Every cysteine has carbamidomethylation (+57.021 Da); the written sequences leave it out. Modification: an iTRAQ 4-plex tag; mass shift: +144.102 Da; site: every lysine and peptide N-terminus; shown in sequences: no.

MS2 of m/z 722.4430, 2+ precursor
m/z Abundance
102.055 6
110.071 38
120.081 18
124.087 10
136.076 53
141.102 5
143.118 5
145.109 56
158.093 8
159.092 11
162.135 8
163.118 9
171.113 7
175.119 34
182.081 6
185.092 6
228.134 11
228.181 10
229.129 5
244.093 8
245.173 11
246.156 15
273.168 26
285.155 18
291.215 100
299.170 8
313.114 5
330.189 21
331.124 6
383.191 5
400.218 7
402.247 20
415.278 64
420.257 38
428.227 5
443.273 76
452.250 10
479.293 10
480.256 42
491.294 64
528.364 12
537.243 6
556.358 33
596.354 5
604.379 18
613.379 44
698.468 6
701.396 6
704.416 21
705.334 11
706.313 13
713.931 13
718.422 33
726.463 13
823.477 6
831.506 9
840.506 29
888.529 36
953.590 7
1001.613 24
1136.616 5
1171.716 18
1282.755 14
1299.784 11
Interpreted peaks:
291.215: y1 +K
420.257: y2 +E
491.294: y3 +A
604.379: y4 +I
718.422: y5 +N
831.506: y6 +I
888.529: y7 +G
1001.613: y8 +L
1171.716: y10 +GL
273.168: b1 +Q
330.189: b2 +G
443.273: b3 +L
556.358: b4 +L
613.379: b5 +G
726.463: b6 +I
840.506: b7 +N
953.590: b8 +I
402.247: y2-H2O
701.396: y5-NH3
596.354: b5-NH3
823.477: b7-NH3
245.173: a1
415.278: a3
528.364: a4
698.468: a6
713.931: parent-NH3²⁺
143.118: internal-GL-CO
171.113: internal-GL
228.134: internal-IN
285.155: internal-GIN
299.170: internal-NIA
102.055: immonium E
145.109: intact tag
What it could be:
  QGLLGINIAEK, high
PTMs: only the fixed ones | Theoretical neutral mass: 1442.8700 Da | Precursor error: +1.0 ppm | Explained intensity: 67% | Cleavages seen: 10 of 10 | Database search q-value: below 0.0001 | Protein: Long-chain specific acyl-CoA dehydrogenase, mitochondrial (Acadl, P51174) | Residues: 96-106 | Observed mass: 1442.871 Da

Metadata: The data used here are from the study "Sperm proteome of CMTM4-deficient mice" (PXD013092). organism=Mus musculus. Conditions of this sample: material: sperm; itraq mix: Cmtm4 knockout and wild type. Peptides were produced with trypsin as the protease. Acquisition was done on Q Exactive.